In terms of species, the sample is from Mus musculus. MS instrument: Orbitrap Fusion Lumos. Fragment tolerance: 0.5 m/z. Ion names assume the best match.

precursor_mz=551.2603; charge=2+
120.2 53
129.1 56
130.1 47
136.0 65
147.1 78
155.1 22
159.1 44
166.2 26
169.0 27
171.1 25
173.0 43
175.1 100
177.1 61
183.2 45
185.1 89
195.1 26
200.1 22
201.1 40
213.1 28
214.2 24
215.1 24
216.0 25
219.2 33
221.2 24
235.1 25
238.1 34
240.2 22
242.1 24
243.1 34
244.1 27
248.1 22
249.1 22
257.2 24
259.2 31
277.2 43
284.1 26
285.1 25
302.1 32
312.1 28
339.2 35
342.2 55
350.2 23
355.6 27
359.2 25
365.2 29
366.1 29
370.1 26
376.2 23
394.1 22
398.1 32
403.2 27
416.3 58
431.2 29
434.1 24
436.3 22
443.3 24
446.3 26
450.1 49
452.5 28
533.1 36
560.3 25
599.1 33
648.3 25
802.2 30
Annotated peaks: 175.1 = y1 | 450.1 = y3 | 648.3 = y5-H3PO4 | 129.1 = a2 | 200.1 = a3 | 120.2 = Imm-F
Best hit: VGAKDT(+79.97)QFR - high
Modifications: phosphorylation on T6 | Chemical formula: C44H73N14O17P | Share of listed intensity explained: 14% | Bond coverage: 2 of 8 | Neutral mass: 1100.506 Da | Residues whose order the peaks leave open: V1-T6, Q7-F8